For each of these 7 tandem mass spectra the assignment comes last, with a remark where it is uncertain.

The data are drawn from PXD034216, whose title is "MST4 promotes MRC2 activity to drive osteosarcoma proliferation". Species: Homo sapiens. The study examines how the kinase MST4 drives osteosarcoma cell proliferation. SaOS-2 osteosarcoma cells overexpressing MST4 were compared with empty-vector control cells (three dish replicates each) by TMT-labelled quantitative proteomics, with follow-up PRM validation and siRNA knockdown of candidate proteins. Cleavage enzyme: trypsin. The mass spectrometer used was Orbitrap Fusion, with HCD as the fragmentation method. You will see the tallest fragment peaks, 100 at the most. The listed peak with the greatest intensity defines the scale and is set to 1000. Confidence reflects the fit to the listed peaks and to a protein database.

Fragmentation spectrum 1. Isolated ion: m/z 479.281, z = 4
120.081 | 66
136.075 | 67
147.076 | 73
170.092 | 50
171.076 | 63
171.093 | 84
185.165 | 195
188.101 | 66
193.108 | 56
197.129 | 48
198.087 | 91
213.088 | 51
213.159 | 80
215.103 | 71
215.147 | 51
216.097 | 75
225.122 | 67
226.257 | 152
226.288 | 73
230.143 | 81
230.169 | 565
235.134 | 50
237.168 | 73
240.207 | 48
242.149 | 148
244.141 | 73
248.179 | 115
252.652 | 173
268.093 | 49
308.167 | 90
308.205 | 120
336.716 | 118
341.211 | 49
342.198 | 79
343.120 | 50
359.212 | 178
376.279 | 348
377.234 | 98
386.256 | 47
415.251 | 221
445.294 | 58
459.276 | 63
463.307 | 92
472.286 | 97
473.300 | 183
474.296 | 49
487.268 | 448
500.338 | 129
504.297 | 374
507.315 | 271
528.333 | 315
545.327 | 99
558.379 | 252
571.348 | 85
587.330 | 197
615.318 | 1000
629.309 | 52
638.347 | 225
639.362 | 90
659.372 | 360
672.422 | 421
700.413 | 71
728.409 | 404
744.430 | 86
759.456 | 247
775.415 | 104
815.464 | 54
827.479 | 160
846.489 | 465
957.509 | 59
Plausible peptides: {"[+229.1629]-EQQIVIQSSGGLS[-18.0106]K[+229.1629]": "moderate"}
Fragment matches: 185.17 (internal-IV-CO), 188.10 (internal-QS-CO), 198.09 (internal-QS-H2O), 213.16 (internal-IV), 216.10 (internal-QS), 230.17 (cleaved tag), 242.15 (internal-QI), 308.21 (y4 2+), 336.72 (y5 2+), 359.21 (b1), 376.28 (y1), 445.29 (y2), 459.28 (a2), 487.27 (b2), 558.38 (y3), 587.33 (a3), 615.32 (b3), 672.42 (y5), 700.41 (a4), 728.41 (b4), 759.46 (y6), 827.48 (b5), 846.49 (y7), 957.51 (y8-NH3)

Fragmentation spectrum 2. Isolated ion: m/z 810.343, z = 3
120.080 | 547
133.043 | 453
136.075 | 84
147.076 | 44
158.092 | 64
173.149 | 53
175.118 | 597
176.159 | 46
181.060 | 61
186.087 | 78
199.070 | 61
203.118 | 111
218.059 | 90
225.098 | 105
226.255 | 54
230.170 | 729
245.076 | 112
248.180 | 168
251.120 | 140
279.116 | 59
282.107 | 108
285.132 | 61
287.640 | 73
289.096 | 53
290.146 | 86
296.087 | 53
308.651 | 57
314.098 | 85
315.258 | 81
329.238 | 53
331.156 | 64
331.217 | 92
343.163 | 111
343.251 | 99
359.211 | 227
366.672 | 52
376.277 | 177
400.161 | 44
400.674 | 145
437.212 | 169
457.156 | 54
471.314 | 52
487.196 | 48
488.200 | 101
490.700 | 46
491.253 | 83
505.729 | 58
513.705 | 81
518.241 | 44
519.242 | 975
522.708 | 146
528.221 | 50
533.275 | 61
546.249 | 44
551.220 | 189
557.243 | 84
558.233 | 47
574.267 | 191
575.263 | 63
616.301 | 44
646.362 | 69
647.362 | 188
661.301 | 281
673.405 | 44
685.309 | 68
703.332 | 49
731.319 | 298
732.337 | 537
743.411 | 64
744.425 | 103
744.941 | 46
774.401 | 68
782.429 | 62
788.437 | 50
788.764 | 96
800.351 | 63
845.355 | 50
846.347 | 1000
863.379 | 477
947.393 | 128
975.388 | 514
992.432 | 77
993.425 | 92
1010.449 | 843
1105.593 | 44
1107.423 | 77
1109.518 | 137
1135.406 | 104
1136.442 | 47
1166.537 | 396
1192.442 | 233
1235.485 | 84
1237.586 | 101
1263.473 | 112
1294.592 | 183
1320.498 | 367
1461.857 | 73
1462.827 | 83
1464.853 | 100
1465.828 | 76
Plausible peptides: {"[+229.1629]-EC[+57.0215]PS[+27.9949]DEC[+57.0215]GAGVFMASHFDR": "high"}
Fragment matches: 120.08 (imm. F), 133.04 (imm. C(cam)), 158.09 (y1-NH3), 175.12 (y1), 186.09 (internal-GAG), 218.06 (internal-C[+57.0215]G), 225.10 (internal-SH), 230.17 (cleaved tag), 245.08 (internal-DE), 251.12 (internal-FM-CO), 279.12 (internal-FM), 285.13 (internal-HF), 287.64 (y4 2+), 289.10 (internal-C[+57.0215]GA), 290.15 (y2), 331.16 (y5 2+), 331.22 (a1), 359.21 (b1), 366.67 (y6 2+), 400.16 (internal-HFD), 437.21 (y3), 457.16 (internal-PS[+27.9949]DE), 491.25 (a2), 505.73 (y8 2+), 519.24 (b2), 546.25 (y9-H2O 2+), 557.24 (y4-NH3), 574.27 (y4), 575.26 (y10-NH3 2+), 616.30 (b3), 661.30 (y5), 731.32 (b4), 732.34 (y6), 846.35 (b5), 863.38 (y7), 947.39 (a6), 975.39 (b6), 992.43 (y8-H2O), 993.43 (y8-NH3), 1010.45 (y8), 1107.42 (a7), 1109.52 (y9), 1135.41 (b7), 1166.54 (y10), 1192.44 (b8), 1235.49 (a9), 1237.59 (y11), 1263.47 (b9), 1294.59 (y12), 1320.50 (b10)

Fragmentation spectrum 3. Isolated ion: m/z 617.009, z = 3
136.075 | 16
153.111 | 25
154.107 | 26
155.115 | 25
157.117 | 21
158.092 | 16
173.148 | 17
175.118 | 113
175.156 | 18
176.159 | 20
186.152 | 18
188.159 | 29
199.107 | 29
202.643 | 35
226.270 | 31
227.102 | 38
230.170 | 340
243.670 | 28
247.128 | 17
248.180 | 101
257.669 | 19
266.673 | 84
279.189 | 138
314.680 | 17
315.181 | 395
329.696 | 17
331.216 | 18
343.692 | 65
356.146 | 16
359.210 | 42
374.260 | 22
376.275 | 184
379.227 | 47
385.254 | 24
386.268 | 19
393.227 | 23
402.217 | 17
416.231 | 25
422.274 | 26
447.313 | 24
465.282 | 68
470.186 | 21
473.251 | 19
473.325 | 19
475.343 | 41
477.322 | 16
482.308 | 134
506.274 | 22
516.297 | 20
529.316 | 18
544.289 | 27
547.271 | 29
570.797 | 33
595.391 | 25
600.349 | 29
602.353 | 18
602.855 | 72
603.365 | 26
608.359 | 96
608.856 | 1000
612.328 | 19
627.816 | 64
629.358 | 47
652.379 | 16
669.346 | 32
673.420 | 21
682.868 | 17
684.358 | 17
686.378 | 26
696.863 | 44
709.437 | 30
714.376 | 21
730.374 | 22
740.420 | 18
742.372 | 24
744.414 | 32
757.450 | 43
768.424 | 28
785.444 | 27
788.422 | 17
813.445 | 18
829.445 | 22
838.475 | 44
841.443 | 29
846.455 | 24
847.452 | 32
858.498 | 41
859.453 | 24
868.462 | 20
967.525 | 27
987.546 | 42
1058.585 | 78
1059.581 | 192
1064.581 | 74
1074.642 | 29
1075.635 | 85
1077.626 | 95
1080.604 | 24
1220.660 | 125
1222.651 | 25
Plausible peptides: {"[+229.1629]-RQN[+0.9840]GVPEENLPPIR": "very high"}
Fragment matches: 158.09 (y1-NH3), 175.12 (y1), 230.17 (cleaved tag), 257.67 (b2 2+), 315.18 (b3 2+), 343.69 (b4 2+), 356.15 (internal-PEE), 385.25 (y3), 386.27 (b1), 393.23 (b5 2+), 465.28 (y4-NH3), 470.19 (internal-PEEN), 482.31 (y4), 506.27 (b7 2+), 570.80 (b8 2+), 595.39 (y5), 612.33 (b3-NH3), 627.82 (b9 2+), 629.36 (b3), 669.35 (b4-NH3), 684.36 (b10 2+), 686.38 (b4), 709.44 (y6), 757.45 (a5), 768.42 (b5-NH3), 785.44 (b5), 829.45 (b13-NH3 2+), 838.48 (y7), 967.53 (y8), 1064.58 (y9), 1220.66 (y11)

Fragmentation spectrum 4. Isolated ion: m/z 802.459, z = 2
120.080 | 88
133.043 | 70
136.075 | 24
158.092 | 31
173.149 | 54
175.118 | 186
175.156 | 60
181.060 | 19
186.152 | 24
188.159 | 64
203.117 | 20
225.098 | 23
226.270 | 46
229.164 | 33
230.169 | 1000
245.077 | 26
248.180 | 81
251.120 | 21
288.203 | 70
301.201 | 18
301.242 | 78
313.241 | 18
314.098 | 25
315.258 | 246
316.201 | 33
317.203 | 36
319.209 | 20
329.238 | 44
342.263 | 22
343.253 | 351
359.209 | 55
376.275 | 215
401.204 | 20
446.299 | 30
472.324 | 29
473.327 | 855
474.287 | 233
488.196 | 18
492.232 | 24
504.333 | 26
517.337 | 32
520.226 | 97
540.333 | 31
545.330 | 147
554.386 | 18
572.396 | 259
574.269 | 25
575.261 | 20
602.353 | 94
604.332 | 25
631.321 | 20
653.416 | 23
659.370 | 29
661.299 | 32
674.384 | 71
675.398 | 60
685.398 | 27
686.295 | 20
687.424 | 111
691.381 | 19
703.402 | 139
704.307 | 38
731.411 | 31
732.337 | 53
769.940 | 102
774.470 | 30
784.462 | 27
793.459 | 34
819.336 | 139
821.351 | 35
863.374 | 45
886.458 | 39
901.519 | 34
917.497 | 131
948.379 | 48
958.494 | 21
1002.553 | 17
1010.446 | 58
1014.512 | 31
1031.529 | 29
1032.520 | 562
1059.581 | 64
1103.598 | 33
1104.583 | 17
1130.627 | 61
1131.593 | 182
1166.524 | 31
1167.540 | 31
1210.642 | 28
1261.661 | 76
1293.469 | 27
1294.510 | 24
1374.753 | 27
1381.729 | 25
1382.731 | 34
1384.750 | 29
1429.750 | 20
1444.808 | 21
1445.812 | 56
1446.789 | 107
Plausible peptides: {"[+229.1629]-IMAGTVDDVPK[+229.1629]": "very high"}
Fragment matches: 230.17 (cleaved tag), 315.26 (a1), 343.25 (b1), 376.28 (y1), 446.30 (a2), 473.33 (y2), 474.29 (b2), 517.34 (a3), 545.33 (b3), 554.39 (y3-H2O), 572.40 (y3), 602.35 (b4), 685.40 (b5-H2O), 687.42 (y4), 703.40 (b5), 784.46 (b6-H2O), 793.46 (precursor-H2O 2+), 901.52 (y6), 917.50 (b7), 1002.55 (y7), 1014.51 (b8-H2O), 1032.52 (b8), 1059.58 (y8), 1103.60 (a9), 1130.63 (y9), 1131.59 (b9), 1210.64 (b10-H2O), 1261.66 (y10)

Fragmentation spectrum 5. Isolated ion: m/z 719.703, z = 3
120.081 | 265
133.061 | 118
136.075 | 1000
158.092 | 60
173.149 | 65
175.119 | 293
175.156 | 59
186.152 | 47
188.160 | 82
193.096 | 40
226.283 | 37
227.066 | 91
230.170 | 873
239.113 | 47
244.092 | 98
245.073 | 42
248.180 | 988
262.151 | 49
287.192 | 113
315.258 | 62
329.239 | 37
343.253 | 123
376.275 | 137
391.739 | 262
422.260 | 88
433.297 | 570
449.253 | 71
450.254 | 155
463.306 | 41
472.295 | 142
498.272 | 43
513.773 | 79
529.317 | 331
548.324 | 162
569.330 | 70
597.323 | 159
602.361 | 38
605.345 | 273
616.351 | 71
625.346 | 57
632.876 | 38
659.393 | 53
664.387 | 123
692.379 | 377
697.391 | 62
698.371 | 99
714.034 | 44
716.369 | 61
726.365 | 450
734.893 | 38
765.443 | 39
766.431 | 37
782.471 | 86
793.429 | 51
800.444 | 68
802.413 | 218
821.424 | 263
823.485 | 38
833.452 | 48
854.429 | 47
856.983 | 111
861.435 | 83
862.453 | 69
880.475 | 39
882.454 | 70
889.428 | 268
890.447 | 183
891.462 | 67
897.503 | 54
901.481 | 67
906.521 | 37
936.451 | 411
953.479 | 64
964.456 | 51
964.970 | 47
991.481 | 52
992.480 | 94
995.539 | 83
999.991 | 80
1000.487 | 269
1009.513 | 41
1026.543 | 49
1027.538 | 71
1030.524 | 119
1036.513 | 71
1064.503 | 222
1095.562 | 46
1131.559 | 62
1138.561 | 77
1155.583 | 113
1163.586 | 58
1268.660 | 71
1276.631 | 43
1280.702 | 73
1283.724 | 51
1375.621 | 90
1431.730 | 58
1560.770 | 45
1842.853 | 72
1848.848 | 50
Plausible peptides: {"[+229.1629]-GYFEYIEEN[+0.9840]K[+229.1629]YSR": "very high"}
Fragment matches: 120.08 (imm. F), 136.08 (imm. Y), 158.09 (y1-NH3), 175.12 (y1), 230.17 (cleaved tag), 262.15 (y2), 287.19 (b1), 391.74 (y4 2+), 422.26 (a2), 449.25 (y5 2+), 450.25 (b2), 513.77 (y6 2+), 569.33 (a3), 597.32 (b3), 698.37 (a4), 716.37 (y9 2+), 726.37 (b4), 765.44 (y4-NH3), 782.47 (y4), 854.43 (y11 2+), 861.44 (a5), 880.48 (y5-NH3), 889.43 (b5), 897.50 (y5), 1009.51 (y6-NH3), 1026.54 (y6), 1131.56 (b7), 1138.56 (y7-NH3), 1155.58 (y7), 1268.66 (y8), 1375.62 (b9), 1431.73 (y9), 1560.77 (y10)

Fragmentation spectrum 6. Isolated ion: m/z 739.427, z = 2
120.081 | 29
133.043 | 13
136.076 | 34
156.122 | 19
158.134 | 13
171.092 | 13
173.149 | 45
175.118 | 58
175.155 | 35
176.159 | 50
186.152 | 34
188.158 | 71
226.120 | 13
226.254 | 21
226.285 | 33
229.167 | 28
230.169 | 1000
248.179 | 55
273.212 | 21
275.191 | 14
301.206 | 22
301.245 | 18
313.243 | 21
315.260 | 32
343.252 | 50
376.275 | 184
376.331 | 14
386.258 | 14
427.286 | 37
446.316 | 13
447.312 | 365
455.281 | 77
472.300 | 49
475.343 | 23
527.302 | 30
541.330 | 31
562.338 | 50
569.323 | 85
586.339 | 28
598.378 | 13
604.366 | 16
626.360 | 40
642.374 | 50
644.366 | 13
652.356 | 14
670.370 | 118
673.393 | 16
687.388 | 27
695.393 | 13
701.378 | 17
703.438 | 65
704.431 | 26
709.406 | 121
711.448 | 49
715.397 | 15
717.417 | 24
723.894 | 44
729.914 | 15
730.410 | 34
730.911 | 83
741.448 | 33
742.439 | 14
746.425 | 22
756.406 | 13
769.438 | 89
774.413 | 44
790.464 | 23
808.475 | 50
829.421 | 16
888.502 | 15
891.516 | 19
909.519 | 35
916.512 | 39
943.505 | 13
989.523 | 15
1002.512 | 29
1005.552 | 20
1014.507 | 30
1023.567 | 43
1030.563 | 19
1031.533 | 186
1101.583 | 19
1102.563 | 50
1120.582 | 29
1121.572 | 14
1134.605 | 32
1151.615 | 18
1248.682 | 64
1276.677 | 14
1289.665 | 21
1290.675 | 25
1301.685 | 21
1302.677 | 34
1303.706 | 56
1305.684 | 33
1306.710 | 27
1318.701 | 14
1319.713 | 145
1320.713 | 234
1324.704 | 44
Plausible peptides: {"[+229.1629]-PQNTVFDAK[+229.1629]": "very high"}
Fragment matches: 120.08 (imm. F), 230.17 (cleaved tag), 376.28 (y1), 427.29 (a2), 447.31 (y2), 455.28 (b2), 541.33 (a3), 562.34 (y3), 569.32 (b3), 642.37 (a4), 652.36 (b4-H2O), 670.37 (b4), 709.41 (y4), 730.41 (precursor-H2O 2+), 730.91 (precursor-NH3 2+), 741.45 (a5), 769.44 (b5), 790.46 (y5-H2O), 808.48 (y5), 891.52 (y6-H2O), 909.52 (y6), 916.51 (b6), 1005.55 (y7-H2O), 1014.51 (b7-NH3), 1023.57 (y7), 1031.53 (b7), 1102.56 (b8), 1134.61 (y8-NH3), 1151.62 (y8)

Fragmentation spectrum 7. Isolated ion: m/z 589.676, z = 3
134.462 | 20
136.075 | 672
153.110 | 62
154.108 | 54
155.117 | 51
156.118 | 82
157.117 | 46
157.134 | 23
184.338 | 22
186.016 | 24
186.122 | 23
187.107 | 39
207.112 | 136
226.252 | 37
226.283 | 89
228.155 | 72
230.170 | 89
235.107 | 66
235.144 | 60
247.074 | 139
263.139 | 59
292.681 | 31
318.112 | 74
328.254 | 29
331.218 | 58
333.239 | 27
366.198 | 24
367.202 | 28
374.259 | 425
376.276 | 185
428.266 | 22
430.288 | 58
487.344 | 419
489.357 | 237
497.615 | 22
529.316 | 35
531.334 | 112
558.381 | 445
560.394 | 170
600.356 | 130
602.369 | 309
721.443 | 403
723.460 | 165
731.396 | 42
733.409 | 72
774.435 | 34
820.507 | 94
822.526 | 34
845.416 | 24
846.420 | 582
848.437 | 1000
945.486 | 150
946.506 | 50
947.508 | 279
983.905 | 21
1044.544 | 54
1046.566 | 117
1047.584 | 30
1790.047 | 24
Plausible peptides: unassigned